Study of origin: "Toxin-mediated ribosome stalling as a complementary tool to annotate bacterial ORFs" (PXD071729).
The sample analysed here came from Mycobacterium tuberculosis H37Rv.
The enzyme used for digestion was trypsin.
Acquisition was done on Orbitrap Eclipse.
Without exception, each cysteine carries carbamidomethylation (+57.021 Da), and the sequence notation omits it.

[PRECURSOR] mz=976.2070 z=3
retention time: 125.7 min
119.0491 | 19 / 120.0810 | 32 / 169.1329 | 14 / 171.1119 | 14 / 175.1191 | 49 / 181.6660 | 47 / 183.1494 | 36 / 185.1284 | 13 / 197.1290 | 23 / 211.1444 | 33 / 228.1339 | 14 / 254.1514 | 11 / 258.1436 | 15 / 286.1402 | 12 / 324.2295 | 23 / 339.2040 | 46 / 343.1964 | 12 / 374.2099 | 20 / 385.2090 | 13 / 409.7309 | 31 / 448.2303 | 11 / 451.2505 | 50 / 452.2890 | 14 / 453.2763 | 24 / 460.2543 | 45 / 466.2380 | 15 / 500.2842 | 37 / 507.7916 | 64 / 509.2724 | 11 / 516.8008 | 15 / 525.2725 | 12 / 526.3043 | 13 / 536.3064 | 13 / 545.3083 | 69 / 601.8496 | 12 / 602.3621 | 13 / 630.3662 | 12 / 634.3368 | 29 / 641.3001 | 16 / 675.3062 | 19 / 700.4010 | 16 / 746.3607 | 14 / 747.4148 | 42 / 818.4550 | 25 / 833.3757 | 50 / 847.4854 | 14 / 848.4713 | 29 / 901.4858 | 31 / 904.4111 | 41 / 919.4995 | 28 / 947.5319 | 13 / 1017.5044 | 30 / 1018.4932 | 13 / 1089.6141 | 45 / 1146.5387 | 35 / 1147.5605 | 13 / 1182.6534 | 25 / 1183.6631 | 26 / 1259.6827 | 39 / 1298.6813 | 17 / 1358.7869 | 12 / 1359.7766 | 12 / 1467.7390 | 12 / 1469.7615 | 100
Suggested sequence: HGAVTPALATLGLGVVPLLELASAEQQDR
Conf.: very high
Also possible: none in contention
Chemical formula: C129H216N36O41; Monoisotopic mass: 2925.5924 Da; Precursor mass error: +2.3 ppm; Intensity explained: 66%; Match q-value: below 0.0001; Source protein: Acyl-CoA dehydrogenase FadE28 (fadE28, P71857); Species: Mycobacterium tuberculosis; Measured neutral mass: 2925.599 Da; Order not shown by the fragments: H1-T5, P17-L19, S23-A24, E25-D28
Peak assignments: [(169.13, "int(VP-CO)"), (171.11, "int(AV)"), (175.12, "y1"), (183.15, "int(PL-CO)"), (185.13, "int(AL)"), (197.13, "int(VP)"), (211.14, "int(PL)"), (228.13, "int(GAV)"), (324.23, "int(PLL)"), (343.20, "int(ATLG)"), (374.21, "b8++"), (409.73, "b9++"), (448.23, "b5-H2O"), (451.25, "b10-H2O++"), (460.25, "b10++"), (466.24, "b5"), (507.79, "b11-H2O++"), (516.80, "b11++"), (536.31, "b12-H2O++"), (545.31, "b12++"), (601.85, "b13++"), (630.37, "b14++"), (634.34, "b7"), (675.31, "y5"), (747.41, "b8"), (818.46, "b9"), (833.38, "y7"), (901.49, "b10-H2O"), (904.41, "y8"), (919.50, "b10"), (1017.50, "y9"), (1089.61, "b12"), (1146.54, "y10"), (1182.65, "y23++"), (1358.79, "b15"), (1469.76, "y13")]